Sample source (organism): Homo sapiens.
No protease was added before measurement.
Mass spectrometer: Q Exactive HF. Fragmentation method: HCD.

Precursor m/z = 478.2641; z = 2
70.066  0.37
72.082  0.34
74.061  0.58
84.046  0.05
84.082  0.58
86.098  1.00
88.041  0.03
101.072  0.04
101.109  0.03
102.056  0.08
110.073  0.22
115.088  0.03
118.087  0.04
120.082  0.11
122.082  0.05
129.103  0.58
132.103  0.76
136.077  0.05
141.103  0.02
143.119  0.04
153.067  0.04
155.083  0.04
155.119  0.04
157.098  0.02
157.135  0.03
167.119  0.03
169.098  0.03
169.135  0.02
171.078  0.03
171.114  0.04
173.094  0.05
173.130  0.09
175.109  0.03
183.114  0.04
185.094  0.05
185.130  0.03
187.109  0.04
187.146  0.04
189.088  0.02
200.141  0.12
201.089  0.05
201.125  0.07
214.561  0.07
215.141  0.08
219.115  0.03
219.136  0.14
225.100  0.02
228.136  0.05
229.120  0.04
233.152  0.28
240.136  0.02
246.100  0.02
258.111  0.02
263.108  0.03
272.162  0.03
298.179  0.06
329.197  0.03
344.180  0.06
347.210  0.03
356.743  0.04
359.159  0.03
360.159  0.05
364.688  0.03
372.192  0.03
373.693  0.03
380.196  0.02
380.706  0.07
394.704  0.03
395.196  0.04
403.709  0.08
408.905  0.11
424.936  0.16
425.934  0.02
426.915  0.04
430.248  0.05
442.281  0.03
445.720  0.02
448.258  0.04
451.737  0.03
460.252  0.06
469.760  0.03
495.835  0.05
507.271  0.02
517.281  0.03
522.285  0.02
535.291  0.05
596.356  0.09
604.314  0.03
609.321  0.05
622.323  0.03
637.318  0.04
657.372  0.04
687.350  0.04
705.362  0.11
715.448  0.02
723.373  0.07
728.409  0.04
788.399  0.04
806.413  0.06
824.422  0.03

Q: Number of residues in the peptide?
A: 9 residues long.

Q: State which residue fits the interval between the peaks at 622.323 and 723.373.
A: Gap: 101.050 | Match: threonine (T) | Residue mass: 101.048

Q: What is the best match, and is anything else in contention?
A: KAFTSSTTL
Match probability: 99%

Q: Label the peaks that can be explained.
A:
86.098	immonium L/I
132.103	y1
84.082	immonium K-NH3
74.061	immonium T
233.152	y2
200.141	b2
705.362	b7-H2O
120.082	immonium F
403.709	b8-H2O++
215.141	y2-H2O
723.373	b7
806.413	b8-H2O
535.291	b5
430.248	b4-H2O
183.114	b2-NH3
448.258	b4
347.210	b3
824.422	b8
101.109	a1
329.197	b3-H2O
604.314	b6-H2O
622.323	b6
517.281	b5-H2O

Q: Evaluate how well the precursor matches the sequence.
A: The m/z should be 478.2584 in theory, so the error is +12.0 ppm.

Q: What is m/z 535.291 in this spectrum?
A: Peak m/z 535.291 -> b5: the first 5 residues (KAFTS), charge 1+.

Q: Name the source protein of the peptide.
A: Zinc finger protein 721 (ZNF721, Q8TF20), residues 496 to 504.